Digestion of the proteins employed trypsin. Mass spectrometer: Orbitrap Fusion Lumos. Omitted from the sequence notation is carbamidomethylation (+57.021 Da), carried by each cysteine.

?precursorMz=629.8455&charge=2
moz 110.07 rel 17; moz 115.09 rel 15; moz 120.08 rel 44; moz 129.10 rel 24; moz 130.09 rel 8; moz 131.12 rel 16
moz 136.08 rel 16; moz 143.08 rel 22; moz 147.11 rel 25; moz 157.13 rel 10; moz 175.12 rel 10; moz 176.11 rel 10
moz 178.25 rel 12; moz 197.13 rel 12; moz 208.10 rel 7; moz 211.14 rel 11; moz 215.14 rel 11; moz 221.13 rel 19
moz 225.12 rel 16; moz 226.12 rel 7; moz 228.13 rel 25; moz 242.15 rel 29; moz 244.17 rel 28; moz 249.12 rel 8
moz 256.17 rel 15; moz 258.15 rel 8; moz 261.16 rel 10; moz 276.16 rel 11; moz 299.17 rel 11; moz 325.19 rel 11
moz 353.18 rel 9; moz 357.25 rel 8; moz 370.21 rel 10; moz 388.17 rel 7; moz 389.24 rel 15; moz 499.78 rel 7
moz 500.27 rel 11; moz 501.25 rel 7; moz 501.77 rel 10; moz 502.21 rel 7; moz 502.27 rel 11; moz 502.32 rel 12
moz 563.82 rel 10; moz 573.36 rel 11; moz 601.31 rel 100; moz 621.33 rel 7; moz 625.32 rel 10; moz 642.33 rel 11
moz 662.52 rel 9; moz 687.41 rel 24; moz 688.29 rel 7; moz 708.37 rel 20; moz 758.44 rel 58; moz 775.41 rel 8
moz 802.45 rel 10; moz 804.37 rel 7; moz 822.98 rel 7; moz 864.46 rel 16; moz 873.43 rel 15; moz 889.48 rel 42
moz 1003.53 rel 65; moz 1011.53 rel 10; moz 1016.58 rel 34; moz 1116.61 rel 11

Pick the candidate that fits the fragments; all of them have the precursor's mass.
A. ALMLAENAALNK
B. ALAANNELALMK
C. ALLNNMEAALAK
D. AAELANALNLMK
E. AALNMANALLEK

Select E (AALNMANALLEK). Matched b and y ions stand at 2 for A, 4 for B, 1 for C, 3 for D and 15 for E.

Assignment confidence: 0.99
Annotation: {"115.09": "a2", "129.10": "y1-H2O", "130.09": "y1-NH3", "143.08": "b2", "147.11": "y1", "256.17": "b3", "258.15": "y2-H2O", "276.16": "y2", "299.17": "int ALN", "353.18": "b4-NH3", "370.21": "b4", "388.17": "int MANA", "389.24": "y3", "501.25": "b5", "502.27": "y9++", "502.32": "y4", "573.36": "y5", "621.33": "precursor-NH3++", "687.41": "y6", "758.44": "y7", "889.48": "y8", "1003.53": "y9", "1116.61": "y10"}